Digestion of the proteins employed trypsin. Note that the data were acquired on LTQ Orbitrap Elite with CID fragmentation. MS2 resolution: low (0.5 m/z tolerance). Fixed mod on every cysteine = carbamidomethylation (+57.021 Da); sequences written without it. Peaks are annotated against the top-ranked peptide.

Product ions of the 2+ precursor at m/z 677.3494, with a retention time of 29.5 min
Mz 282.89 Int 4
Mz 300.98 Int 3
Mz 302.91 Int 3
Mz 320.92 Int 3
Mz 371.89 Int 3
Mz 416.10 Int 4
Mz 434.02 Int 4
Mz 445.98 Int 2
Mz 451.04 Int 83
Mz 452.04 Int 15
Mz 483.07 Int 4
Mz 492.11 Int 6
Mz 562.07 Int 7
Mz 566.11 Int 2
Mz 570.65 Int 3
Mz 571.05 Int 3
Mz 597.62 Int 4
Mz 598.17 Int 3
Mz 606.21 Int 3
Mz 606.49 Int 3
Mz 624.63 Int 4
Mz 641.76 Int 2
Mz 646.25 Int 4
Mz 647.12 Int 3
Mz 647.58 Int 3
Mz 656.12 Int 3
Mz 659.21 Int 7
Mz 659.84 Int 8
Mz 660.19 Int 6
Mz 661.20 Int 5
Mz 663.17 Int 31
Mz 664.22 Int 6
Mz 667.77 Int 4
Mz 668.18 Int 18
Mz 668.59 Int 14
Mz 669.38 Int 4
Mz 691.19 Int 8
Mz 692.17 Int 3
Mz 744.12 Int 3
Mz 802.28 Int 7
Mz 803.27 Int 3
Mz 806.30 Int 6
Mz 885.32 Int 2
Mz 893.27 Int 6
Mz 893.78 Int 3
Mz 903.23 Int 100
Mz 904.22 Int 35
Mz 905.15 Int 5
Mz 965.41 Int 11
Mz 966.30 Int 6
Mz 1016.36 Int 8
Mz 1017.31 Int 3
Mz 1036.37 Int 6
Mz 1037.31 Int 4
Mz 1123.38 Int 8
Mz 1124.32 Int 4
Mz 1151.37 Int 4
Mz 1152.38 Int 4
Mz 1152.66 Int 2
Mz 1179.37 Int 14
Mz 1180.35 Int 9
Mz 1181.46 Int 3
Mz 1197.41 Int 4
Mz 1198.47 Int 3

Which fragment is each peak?
451.04	y(3) +LYR
566.11	y(4) +D
663.17	y(5) +P
570.65	y(9) 2+
300.98	b(4)
691.19	b(7) +AYR
903.23	b(9) +PD
1016.36	b(10) +L
1179.37	b(11) +Y
646.25	y(5)-NH3
802.28	y(6)-NH3
965.41	y(7)-NH3
1036.37	y(8)-NH3
1123.38	y(9)-NH3
282.89	b(4)-H2O
885.32	b(9)-H2O
1151.37	a(11)
668.18	p-H2O 2+
452.04	y(3) iso1
664.22	y(5) iso1
692.17	b(7) iso1
803.27	y(6)-NH3 iso1
904.22	b(9) iso1
966.30	y(7)-NH3 iso1
1017.31	b(10) iso1
1037.31	y(8)-NH3 iso1
1124.32	y(9)-NH3 iso1
1180.35	b(11) iso1

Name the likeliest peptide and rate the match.
AAASAYRPDLYR
Probability correct: 0.99

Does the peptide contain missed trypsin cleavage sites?
No, none.

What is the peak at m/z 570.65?
mz=570.65; ion=y(9) 2+; description=the last 9 residues (SAYRPDLYR), charge 2+